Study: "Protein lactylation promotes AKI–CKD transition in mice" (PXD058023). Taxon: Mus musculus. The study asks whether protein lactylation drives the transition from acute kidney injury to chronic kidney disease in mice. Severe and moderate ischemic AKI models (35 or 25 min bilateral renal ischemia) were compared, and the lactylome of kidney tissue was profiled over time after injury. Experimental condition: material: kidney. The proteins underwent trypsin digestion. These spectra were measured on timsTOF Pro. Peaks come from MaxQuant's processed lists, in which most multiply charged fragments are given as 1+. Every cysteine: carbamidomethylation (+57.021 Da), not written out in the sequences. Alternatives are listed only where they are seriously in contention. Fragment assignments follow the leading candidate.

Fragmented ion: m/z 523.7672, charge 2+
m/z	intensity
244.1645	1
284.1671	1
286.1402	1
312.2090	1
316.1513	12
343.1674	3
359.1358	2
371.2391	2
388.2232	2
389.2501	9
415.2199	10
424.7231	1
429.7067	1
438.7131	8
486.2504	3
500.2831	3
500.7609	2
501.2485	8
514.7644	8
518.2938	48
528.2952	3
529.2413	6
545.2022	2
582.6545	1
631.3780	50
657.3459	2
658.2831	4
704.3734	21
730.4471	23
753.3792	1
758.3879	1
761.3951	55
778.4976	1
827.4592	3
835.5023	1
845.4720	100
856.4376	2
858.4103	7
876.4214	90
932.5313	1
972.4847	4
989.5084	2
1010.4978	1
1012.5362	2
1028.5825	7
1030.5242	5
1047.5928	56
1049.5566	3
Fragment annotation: 389.2501 -> y_2, 518.2938 -> y_3, 704.3734 -> y_4, 761.3951 -> y_5, 876.4214 -> y_6, 438.7131 -> y_6++, 989.5084 -> y_7, 286.1402 -> b_3, 529.2413 -> b_5, 658.2831 -> b_6, 371.2391 -> y_2-H2O, 500.2831 -> y_3-H2O, 858.4103 -> y_6-H2O, 429.7067 -> y_6-H2O++, 972.4847 -> y_7-NH3, 486.2504 -> y_7-H2O++, 501.2485 -> a_5, 514.7644 -> prec-H2O++, 359.1358 -> int DGW
Sequence: GLDGWEK(+86.04)R (0.90)
PTMs: hydroxyisobutyrylation on K7; Share of listed intensity explained: 48%; Bonds covered: 6 of 7; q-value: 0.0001; Organism: Mus musculus; Order not fixed by the main ion series: K7-R8